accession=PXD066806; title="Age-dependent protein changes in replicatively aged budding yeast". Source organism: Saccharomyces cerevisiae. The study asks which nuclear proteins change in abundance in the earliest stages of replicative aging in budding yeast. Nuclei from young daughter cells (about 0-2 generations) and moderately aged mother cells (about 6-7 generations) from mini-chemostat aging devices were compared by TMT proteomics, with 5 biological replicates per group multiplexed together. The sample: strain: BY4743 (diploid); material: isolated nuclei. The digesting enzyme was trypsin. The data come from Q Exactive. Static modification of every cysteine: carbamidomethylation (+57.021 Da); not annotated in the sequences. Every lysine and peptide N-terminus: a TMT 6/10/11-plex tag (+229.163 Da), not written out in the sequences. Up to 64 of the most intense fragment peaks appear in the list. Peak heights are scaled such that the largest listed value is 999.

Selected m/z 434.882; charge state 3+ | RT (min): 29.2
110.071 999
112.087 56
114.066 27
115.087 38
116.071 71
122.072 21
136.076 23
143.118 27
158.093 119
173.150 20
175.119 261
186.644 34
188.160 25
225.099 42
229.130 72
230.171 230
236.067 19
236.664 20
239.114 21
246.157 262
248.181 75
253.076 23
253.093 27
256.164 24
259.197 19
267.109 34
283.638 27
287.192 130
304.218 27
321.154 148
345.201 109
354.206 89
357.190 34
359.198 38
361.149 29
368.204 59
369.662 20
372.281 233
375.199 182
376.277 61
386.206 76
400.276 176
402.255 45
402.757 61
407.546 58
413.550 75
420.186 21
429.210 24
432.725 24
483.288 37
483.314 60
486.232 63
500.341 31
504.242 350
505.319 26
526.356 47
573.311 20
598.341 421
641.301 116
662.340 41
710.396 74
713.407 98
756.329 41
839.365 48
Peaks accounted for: H immonium = 110.07; R-NH3 immonium = 112.09; y(1)-NH3 = 158.09; y(1) = 175.12; DH-CO internal = 225.10; y(2)-NH3 = 229.13; cleaved tag = 230.17; HE-CO internal = 239.11; y(2) = 246.16; DH internal = 253.09; a(1) = 259.20; HE internal = 267.11; b(1) = 287.19; y(5)(2+) = 321.15; y(3)-H2O = 357.19; y(6)-H2O(2+) = 369.66; a(2) = 372.28; y(3) = 375.20; b(2) = 400.28; parent-CH4SO(3+) = 413.55; parent-NH3(3+) = 429.21; b(3)-CH4SO = 483.31; y(4)-H2O = 486.23; y(4) = 504.24; b(4)-CH4SO = 598.34; y(5) = 641.30; b(4) = 662.34; y(6) = 756.33; y(7)-CH4SO = 839.37
Rank 1: GIM[Oxidation]DHEEAR, very high, 99%
Chemical formula: C50[13C]4H88N15[15N]O19S; Bonds covered: 8 of 8; Neutral mass: 1301.624 Da; Termini: one end was not made by the enzyme